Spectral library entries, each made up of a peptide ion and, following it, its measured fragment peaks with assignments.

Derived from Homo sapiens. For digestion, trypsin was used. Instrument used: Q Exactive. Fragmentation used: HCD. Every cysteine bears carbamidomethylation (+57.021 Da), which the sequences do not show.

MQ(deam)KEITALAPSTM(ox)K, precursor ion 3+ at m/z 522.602
peak 104.053 / 15 (imm M)
peak 110.071 / 8
peak 120.081 / 14
peak 127.086 / 12
peak 129.102 / 25 (y1-H2O)
peak 130.086 / 4 (y1-NH3)
peak 136.075 / 8
peak 147.113 / 8 (y1)
peak 157.133 / 10 (internal AL-CO)
peak 173.092 / 6 (internal TA)
peak 175.090 / 6
peak 175.119 / 8
peak 185.092 / 5 (internal PS)
peak 185.128 / 9 (internal AL)
peak 215.139 / 6 (internal IT)
peak 221.076 / 5
peak 233.095 / 4 (a2)
peak 240.134 / 6
peak 258.145 / 17 (y5-CH4SO++)
peak 261.090 / 5 (b2)
peak 268.129 / 5 (internal PST-H2O)
peak 281.113 / 5
peak 286.139 / 4 (internal PST)
peak 290.143 / 57 (y5++)
peak 294.148 / 11 (y2)
peak 325.663 / 5 (y6++)
peak 331.197 / 8 (y3-CH4SO)
peak 379.198 / 6
peak 388.205 / 5
peak 389.182 / 5 (b3)
peak 393.195 / 6 (b7-H2O++)
peak 395.195 / 13 (y3)
peak 402.201 / 8 (b7++)
peak 418.229 / 12 (y4-CH4SO)
peak 433.175 / 6 (internal PSTM(ox))
peak 451.185 / 6
peak 482.227 / 23 (y4)
peak 497.271 / 6
peak 515.284 / 60 (y5-CH4SO)
peak 518.226 / 8 (b4)
peak 525.302 / 5
peak 543.259 / 4
peak 543.312 / 11
peak 561.269 / 11 (y5-H2O)
peak 579.279 / 100 (y5)
peak 586.319 / 19 (y6-CH4SO)
peak 589.263 / 4
peak 629.361 / 4
peak 631.310 / 7 (b5)
peak 632.302 / 5 (y6-H2O)
peak 650.316 / 28 (y6)
peak 672.297 / 4
peak 690.309 / 5
peak 699.402 / 5 (y7-CH4SO)
peak 702.348 / 5
peak 708.311 / 15
peak 714.345 / 4 (b6-H2O)
peak 732.357 / 4 (b6)
peak 763.398 / 6 (y7)
peak 785.382 / 15 (b7-H2O)
peak 803.394 / 42 (b7)
peak 834.434 / 4 (y8)
peak 874.431 / 7
peak 916.478 / 11 (b8)
Reliability: 0.98

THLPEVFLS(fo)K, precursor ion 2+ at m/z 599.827
peak 110.071 / 7 (imm H)
peak 120.081 / 8 (imm F)
peak 129.102 / 8 (y1-H2O)
peak 130.086 / 4 (y1-NH3)
peak 136.075 / 3
peak 141.102 / 3
peak 147.112 / 6 (y1)
peak 166.061 / 5
peak 167.093 / 9
peak 169.097 / 7
peak 173.128 / 3
peak 175.119 / 4
peak 195.087 / 22
peak 199.107 / 3 (internal PE-CO)
peak 201.123 / 5 (internal EV-CO)
peak 204.077 / 3
peak 211.119 / 7 (a2)
peak 221.103 / 4 (b2-H2O)
peak 222.087 / 12
peak 223.155 / 5 (internal HL-CO)
peak 226.118 / 3
peak 227.102 / 7 (internal PE)
peak 229.118 / 5 (internal EV)
peak 239.113 / 100 (b2)
peak 244.128 / 5 (y2-H2O)
peak 251.150 / 6 (internal HL)
peak 262.139 / 7 (y2)
peak 268.165 / 4
peak 326.171 / 14 (internal PEV)
peak 329.218 / 3
peak 334.187 / 5 (b3-H2O)
peak 340.186 / 2 (internal LPE)
peak 352.197 / 51 (b3)
peak 369.223 / 4
peak 375.223 / 6 (y3)
peak 439.254 / 4 (internal LPEV)
peak 445.244 / 6
peak 473.238 / 11 (internal PEVF)
peak 522.291 / 13 (y4)
peak 525.237 / 2
peak 541.307 / 8
peak 549.303 / 3 (y9++)
peak 558.327 / 7
peak 586.322 / 10 (internal PEVFL)
peak 621.359 / 8 (y5)
peak 663.334 / 3
peak 677.360 / 5 (b6)
peak 699.406 / 3
peak 723.375 / 10
peak 743.345 / 5
peak 750.404 / 3 (y6)
peak 763.317 / 4
peak 799.886 / 4
peak 801.448 / 9
peak 818.438 / 3
peak 824.429 / 4 (b7)
peak 843.405 / 6
peak 847.453 / 66 (y7)
peak 876.400 / 3
peak 914.529 / 4
peak 930.522 / 2
peak 931.523 / 4
peak 960.537 / 27 (y8)
peak 963.430 / 3
Reliability: 0.90